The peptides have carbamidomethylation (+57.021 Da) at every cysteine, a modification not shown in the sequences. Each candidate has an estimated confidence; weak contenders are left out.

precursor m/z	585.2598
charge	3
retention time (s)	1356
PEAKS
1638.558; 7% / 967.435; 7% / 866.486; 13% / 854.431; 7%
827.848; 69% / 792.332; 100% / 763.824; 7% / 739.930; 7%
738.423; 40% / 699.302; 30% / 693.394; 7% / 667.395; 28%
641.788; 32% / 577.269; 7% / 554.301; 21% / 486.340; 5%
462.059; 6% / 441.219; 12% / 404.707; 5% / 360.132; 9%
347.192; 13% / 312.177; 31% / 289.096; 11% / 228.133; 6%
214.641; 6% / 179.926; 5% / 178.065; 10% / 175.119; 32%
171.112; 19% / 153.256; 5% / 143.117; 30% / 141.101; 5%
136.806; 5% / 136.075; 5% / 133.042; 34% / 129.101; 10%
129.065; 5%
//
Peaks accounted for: 129.07 = int. AG, 143.12 = a2, 171.11 = b2, 175.12 = y1, 228.13 = b3, 347.19 = y5^2+, 404.71 = y6^2+, 577.27 = y9^2+, 641.79 = y10^2+, 699.30 = y11^2+, 763.82 = y12^2+, 792.33 = y13^2+, 827.85 = y14^2+
Candidate peptides:
1. VAGEDESEEDRQSFR 99%
PTMs: none; Share of listed intensity explained: 55%; Backbone bonds with an ion: 9 of 14; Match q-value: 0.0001; Species: Toxoplasma gondii; Measured neutral mass: 1752.758 Da; Stretches of unproven order: S7-E9, R11-F14

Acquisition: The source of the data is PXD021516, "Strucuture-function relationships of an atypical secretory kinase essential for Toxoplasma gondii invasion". Material from Toxoplasma gondii GT1 was analysed. Proteins were cut into peptides with trypsin. Measured on Q Exactive Plus.